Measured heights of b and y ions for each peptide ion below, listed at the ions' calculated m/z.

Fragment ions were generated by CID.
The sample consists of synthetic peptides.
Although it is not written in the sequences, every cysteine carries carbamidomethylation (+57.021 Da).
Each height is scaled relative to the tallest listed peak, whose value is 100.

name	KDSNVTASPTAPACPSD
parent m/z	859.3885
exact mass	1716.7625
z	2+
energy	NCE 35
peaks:
318.130:15 <y3>
450.725:1 <b9++>
478.160:8 <y4>
544.273:13 <b5>
645.320:9 <b6>
646.250:95 <y6>
700.827:4 <b14++>
716.357:38 <b7>
717.287:24 <y7>
792.870:5 <b16++>
803.389:59 <b8>
818.335:5 <y8>
900.442:2 <b9>
915.388:69 <y9>
1001.490:14 <b10>
1002.420:53 <y10>
1072.527:100 <b11>
1073.457:48 <y11>
1174.505:18 <y12>
1240.617:11 <b13>
1273.573:3 <y13>
1400.647:43 <b14>

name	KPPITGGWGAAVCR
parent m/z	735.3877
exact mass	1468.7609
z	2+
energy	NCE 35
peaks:
505.255:2 <y4>
517.745:2 <y10++>
574.287:2 <y11++>
594.361:1 <b6>
622.814:6 <y12++>
633.314:4 <y6>
648.332:2 <b13++>
671.340:100 <y13++>
819.393:1 <y7>
837.462:2 <b8>
876.414:2 <y8>
894.483:3 <b9>
933.436:6 <y9>
965.520:1 <b10>
1034.484:8 <y10>
1135.626:1 <b12>
1147.568:5 <y11>
1244.620:16 <y12>
1295.656:1 <b13>
1341.673:2 <y13>

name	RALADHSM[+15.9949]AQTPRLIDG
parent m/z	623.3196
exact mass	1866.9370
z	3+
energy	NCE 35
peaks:
191.066:3 <y2>
228.146:3 <b2>
304.150:3 <y3>
332.680:34 <b6++>
335.698:7 <y6++>
341.230:14 <b3>
376.196:48 <b7++>
386.222:7 <y7++>
412.267:10 <b4>
417.234:14 <y4>
450.251:55 <y8++>
485.769:59 <y9++>
527.294:76 <b5>
549.261:79 <b10++>
559.287:38 <y10++>
573.336:28 <y5>
599.785:34 <b11++>
602.803:59 <y11++>
648.312:7 <b12++>
664.353:55 <b6>
670.388:86 <y6>
671.333:52 <y12++>
726.362:14 <b13++>
728.846:14 <y13++>
751.385:10 <b7>
764.365:100 <y14++>
771.436:62 <y7>
782.904:10 <b14++>
820.907:7 <y15++>
839.446:45 <b15++>
856.425:10 <y16++>
896.960:10 <b16++>
898.420:7 <b8>
899.495:41 <y8>
969.457:3 <b9>
970.532:45 <y9>
1117.567:10 <y10>
1204.599:7 <y11>

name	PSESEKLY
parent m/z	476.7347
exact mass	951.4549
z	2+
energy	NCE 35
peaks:
182.081:77 <y1>
185.092:21 <b2>
276.655:2 <y4++>
295.165:31 <y2>
314.135:15 <b3>
320.171:6 <y5++>
329.656:9 <b6++>
384.692:2 <y6++>
386.198:100 <b7++>
401.167:11 <b4>
423.260:15 <y3>
428.208:2 <y7++>
530.209:18 <b5>
552.303:10 <y4>
639.335:40 <y5>
658.304:58 <b6>
768.377:51 <y6>
771.388:62 <b7>
855.409:49 <y7>

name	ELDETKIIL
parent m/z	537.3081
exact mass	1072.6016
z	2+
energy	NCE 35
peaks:
243.134:8 <b2>
245.186:15 <y2>
358.161:1 <b3>
358.270:4 <y3>
415.219:7 <b7++>
416.245:2 <y7++>
471.761:100 <b8++>
472.787:24 <y8++>
486.365:4 <y4>
487.203:14 <b4>
587.413:4 <y5>
588.251:5 <b5>
716.346:2 <b6>
716.455:6 <y6>
829.430:11 <b7>
831.482:6 <y7>
942.514:36 <b8>
944.566:20 <y8>

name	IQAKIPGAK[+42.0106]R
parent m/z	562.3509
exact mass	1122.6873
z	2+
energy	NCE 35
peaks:
175.119:2 <y1>
242.150:16 <b2>
277.687:2 <b5++>
285.672:5 <y5++>
313.187:15 <b3>
342.214:1 <y6++>
345.224:2 <y2>
354.724:1 <b7++>
406.261:3 <y7++>
416.262:3 <y3>
441.282:27 <b4>
473.283:3 <y4>
505.809:17 <y9++>
554.366:47 <b5>
570.336:100 <y5>
651.419:1 <b6>
683.420:30 <y6>
811.515:12 <y7>
882.552:33 <y8>
949.583:3 <b9>

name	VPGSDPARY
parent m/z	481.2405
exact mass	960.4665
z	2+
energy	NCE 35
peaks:
197.128:3 <b2>
341.182:2 <b4>
390.704:2 <b8++>
431.706:100 <y8++>
456.209:13 <b5>
506.272:22 <y4>
621.299:3 <y5>
708.331:2 <y6>
765.353:13 <y7>
862.405:3 <y8>

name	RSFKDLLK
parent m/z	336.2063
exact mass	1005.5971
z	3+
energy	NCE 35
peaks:
122.574:2 <b2++>
130.602:39 <y2++>
147.113:38 <y1>
187.144:4 <y3++>
244.140:22 <b2>
260.197:41 <y2>
308.705:38 <y5++>
317.669:63 <b5++>
373.281:43 <y3>
374.211:61 <b6++>
382.239:3 <y6++>
391.209:100 <b3>
425.755:9 <y7++>
430.753:34 <b7++>
488.308:100 <y4>
519.304:32 <b4>
616.403:5 <y5>
634.331:15 <b5>
747.415:2 <b6>